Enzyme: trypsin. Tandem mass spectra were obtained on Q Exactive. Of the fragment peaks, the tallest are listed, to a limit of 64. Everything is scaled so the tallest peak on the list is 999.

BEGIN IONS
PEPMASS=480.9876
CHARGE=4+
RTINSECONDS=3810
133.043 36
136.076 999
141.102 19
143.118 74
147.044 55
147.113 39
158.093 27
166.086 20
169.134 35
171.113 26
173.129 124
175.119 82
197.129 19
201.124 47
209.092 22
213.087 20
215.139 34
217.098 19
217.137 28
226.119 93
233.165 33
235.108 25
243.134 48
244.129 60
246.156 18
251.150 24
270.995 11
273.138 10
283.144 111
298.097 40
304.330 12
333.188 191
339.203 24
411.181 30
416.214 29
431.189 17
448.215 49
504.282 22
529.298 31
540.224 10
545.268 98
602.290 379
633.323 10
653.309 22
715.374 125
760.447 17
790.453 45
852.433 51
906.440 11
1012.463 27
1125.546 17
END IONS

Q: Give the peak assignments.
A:
m/z 133.043: immonium C(cam)
m/z 136.076: immonium Y
m/z 143.118: int LG-CO
m/z 158.093: y1-NH3
m/z 171.113: int LG
m/z 175.119: y1
m/z 213.087: int PD
m/z 215.139: int LE-CO
m/z 243.134: int LE
m/z 244.129: int DK
m/z 246.156: y2
m/z 251.150: int HL
m/z 273.138: y5^2
m/z 283.144: a2
m/z 298.097: int C[+57.0215]H
m/z 333.188: y3
m/z 411.181: int IC[+57.0215]H
m/z 431.189: y4-NH3
m/z 448.215: y4
m/z 504.282: int FDKL
m/z 540.224: int EIC[+57.0215]H
m/z 545.268: y5
m/z 602.290: y6
m/z 715.374: y7
m/z 852.433: y8
m/z 1012.463: y9
m/z 1125.546: y10

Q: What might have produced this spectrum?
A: YFDKLEIC[+57.0215]HLGPDSAR, probability 99%

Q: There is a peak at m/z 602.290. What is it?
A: That peak, m/z 602.290, is y6: the last 6 residues (GPDSAR), charge 1+.

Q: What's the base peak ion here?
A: Assignment for m/z 136.076: immonium Y, i.e. the immonium ion of tyrosine.

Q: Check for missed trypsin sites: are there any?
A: n = 1; after K4.